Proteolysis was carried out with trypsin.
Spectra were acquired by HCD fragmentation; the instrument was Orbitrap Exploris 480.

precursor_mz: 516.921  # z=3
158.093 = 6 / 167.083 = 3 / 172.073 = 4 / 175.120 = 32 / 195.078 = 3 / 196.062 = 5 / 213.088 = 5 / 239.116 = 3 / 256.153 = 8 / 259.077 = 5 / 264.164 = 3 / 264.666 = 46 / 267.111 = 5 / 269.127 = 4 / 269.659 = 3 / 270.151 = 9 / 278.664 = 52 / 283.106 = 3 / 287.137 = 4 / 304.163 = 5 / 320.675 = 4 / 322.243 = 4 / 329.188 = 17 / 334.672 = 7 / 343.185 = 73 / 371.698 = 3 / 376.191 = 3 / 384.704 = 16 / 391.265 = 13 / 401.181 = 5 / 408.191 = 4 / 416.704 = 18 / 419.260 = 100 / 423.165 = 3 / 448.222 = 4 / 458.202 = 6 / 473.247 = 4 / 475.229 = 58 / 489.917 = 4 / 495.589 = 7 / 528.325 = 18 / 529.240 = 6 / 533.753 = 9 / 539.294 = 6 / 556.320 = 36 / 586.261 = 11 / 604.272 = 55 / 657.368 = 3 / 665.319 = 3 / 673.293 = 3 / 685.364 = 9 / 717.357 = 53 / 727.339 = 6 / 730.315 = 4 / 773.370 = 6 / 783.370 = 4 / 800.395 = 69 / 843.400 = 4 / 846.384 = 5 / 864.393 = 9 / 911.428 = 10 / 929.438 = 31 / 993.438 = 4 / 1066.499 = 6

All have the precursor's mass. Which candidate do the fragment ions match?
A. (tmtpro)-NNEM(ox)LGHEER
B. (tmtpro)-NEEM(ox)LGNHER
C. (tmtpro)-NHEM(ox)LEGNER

C

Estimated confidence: almost certain
What each peak is: b1 419.260 | b3^2+ 343.185 | y7-CH4SO 800.395 | y4 475.229 | y5 604.272 | y6 717.357 | b2^2+ 278.664 | b2 556.320 | y1 175.120 | y8-CH4SO 929.438 | a2 528.325 | b4^2+ 416.704 | a1 391.265 | y5-H2O 586.261 | y7 864.393 | b2-NH3^2+ 270.151 | b3 685.364 | p-CH4SO^3+ 495.589 | b3-NH3^2+ 334.672 | y9-CH4SO 1066.499 | y4-NH3 458.202 | b2-NH3 539.294 | y1-NH3 158.093 | internal HE 267.111 | y2 304.163 | y7-H2O 846.384 | y3-NH3 401.181 | y2-NH3 287.137 | b4-NH3^2+ 408.191 | b5^2+ 473.247 | y8 993.438 | internal GN 172.073 | a3 657.368 | b2-H2O^2+ 269.659 | internal HE-CO 239.116